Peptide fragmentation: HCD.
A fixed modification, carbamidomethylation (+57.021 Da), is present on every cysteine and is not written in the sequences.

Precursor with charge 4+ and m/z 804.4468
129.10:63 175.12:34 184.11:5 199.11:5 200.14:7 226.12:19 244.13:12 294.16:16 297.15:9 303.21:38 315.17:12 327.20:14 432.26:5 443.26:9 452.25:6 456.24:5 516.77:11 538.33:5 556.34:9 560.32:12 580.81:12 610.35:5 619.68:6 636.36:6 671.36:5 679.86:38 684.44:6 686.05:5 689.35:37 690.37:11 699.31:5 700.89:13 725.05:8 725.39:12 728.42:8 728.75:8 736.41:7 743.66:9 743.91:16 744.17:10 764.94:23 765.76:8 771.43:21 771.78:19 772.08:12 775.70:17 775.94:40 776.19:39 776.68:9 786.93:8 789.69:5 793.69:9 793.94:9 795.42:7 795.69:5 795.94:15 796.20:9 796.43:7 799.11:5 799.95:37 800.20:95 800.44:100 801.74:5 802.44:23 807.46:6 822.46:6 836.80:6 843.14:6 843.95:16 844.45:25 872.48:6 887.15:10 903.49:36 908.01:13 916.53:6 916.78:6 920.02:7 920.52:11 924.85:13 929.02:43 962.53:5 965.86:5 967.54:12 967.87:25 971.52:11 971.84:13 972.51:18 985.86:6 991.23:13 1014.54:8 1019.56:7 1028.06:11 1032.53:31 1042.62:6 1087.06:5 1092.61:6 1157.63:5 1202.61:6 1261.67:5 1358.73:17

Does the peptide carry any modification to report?
Nope.

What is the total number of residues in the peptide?
Residues: 27.

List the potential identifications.
* DKAKLKKTETQEKNTLPTKETIEQEKR, secure

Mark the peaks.
175.12 is y1; 303.21 is y2; 432.26 is y3; 560.32 is y4; 689.35 is y5; 802.44 is y6; 903.49 is y7; 452.25 is y7++; 1032.53 is y8; 516.77 is y8++; 580.81 is y9++; 1261.67 is y10; 1358.73 is y11; 679.86 is y11++; 736.41 is y12++; 786.93 is y13++; 843.95 is y14++; 908.01 is y15++; 972.51 is y16++; 1087.06 is y18++; 725.05 is y18+++; 801.74 is y20+++; 844.45 is y21+++; 887.15 is y22+++; 924.85 is y23+++; 967.54 is y24+++; 743.66 is y25++++; 244.13 is b2; 315.17 is b3; 443.26 is b4; 556.34 is b5; 684.44 is b6; 1042.62 is b9; 636.36 is b11++; 700.89 is b12++; 764.94 is b13++; 872.48 is b15++; 929.02 is b16++; 619.68 is b16+++; 728.42 is b19+++; 771.43 is b20+++; 971.52 is b25+++; 226.12 is b2-H2O; 297.15 is b3-H2O; 538.33 is b5-H2O; 920.02 is b16-H2O++; 920.52 is b16-NH3++; 1019.56 is b18-NH3++; 799.95 is p-H2O++++; 800.20 is p-NH3++++; 199.11 is int PT; 200.14 is int KA; 327.20 is int PTK; 456.24 is int PTKE; 725.39 is y18+++ iso1; 743.91 is y25++++ iso1; 744.17 is y25++++ iso2; 800.44 is p-NH3++++ iso1; 967.87 is y24+++ iso1